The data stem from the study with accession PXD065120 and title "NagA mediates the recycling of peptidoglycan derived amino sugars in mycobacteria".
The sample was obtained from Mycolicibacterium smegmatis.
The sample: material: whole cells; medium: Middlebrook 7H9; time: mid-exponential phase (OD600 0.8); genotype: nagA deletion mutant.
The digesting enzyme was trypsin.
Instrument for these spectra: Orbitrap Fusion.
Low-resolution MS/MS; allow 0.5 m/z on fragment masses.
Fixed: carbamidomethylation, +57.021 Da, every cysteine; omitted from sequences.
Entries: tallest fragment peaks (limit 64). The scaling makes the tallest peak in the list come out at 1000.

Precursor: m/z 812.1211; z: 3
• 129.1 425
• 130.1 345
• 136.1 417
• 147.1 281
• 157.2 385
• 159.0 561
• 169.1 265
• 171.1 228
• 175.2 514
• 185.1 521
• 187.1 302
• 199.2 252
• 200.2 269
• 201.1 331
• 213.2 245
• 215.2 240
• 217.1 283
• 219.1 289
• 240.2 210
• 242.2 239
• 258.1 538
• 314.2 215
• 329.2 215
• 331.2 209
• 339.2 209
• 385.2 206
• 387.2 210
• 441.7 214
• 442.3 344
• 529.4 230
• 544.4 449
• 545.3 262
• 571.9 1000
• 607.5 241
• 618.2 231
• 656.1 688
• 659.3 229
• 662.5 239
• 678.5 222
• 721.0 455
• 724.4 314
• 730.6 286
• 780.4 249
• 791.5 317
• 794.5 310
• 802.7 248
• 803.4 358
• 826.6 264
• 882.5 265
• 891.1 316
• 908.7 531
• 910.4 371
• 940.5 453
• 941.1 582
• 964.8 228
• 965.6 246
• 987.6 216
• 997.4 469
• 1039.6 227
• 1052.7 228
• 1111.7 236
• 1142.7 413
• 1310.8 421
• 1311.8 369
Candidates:
1) LAEQIVEAGAHVLAIKDM(ox)AGLLR	90%
Modified residues: oxidation on M18; Chemical formula: C107H184N30O32S; Calculated monoisotopic mass: 2433.3414 Da; Precursor error: +0.0 ppm; Bond coverage: 9 of 22; Measured neutral mass: 2433.341 Da
Ions assigned: 175.2 [y_1] | 529.4 [y_5] | 791.5 [y_7] | 826.6 [y_16++] | 891.1 [y_17++] | 940.5 [y_18++] | 997.4 [y_19++] | 185.1 [b_2] | 314.2 [b_3] | 442.3 [b_4] | 965.6 [b_10-NH3] | 157.2 [a_2 or y_1-H2O] | 659.3 [y_6-NH3 or y_19-H2O+++]